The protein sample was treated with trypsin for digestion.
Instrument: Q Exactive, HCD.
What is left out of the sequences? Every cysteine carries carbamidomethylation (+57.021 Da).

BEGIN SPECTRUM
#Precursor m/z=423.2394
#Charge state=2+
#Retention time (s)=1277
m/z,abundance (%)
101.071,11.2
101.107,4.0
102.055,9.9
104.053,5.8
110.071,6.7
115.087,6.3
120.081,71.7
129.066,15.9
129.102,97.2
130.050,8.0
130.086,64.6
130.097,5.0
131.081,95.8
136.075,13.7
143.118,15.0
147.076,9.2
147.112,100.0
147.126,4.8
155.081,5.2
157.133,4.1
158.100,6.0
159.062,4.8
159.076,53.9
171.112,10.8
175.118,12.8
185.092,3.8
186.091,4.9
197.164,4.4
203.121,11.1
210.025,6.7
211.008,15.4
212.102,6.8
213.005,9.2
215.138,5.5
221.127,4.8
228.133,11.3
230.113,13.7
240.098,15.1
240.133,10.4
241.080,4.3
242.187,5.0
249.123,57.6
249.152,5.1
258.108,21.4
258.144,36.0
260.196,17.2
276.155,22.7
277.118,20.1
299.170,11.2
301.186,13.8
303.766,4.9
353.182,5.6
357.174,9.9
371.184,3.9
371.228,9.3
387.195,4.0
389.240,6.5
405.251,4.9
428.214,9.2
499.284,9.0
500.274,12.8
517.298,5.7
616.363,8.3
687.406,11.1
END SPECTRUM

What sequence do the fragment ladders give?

The neutral mass is 844.464 Da for the 2+ precursor at m/z 423.2394.

Starting from water plus a proton (19.018), the y series reads from the C-terminus:
y1 147.112: +128.094 = K
y2 260.196: +113.084 = L/I
y3 389.240: +129.044 = E
y4 517.298: +128.058 = Q
y5 616.363: +99.065 = V
y6 687.406: +71.043 = A
Step from the last y ion to MH+: 158.07 = a gap, perhaps A + S, or G + T

From the N-terminus, the b series, with one proton (1.007) as its origin:
b2 159.076: +158.069 = a gap, perhaps A + S, or G + T
b3 230.113: +71.037 = A

So far the sequence reads (158.069 Da)AVQELK, with masses in place of the unread parts. I and L are not distinguished.

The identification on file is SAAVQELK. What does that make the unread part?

158.069: SA, 158.069 by calculation
Its calculated mass is 844.465 Da, and the precursor gives 844.464.

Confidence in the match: near certain, 99%
Identified fragments:
* 147.112 = y1
* 260.196 = y2
* 389.240 = y3
* 517.298 = y4
* 616.363 = y5
* 687.406 = y6
* 159.076 = b2
* 230.113 = b3
* 129.102 = y1-H2O
* 130.086 = y1-NH3
* 242.187 = y2-H2O
* 371.228 = y3-H2O
* 499.284 = y4-H2O
* 500.274 = y4-NH3
* 212.102 = b3-H2O
* 131.081 = a2
* 299.170 = internal-AVQ
* 357.174 = internal-VQE
* 428.214 = internal-AVQE
* 101.071 = imm Q
* 101.107 = imm K
* 102.055 = imm E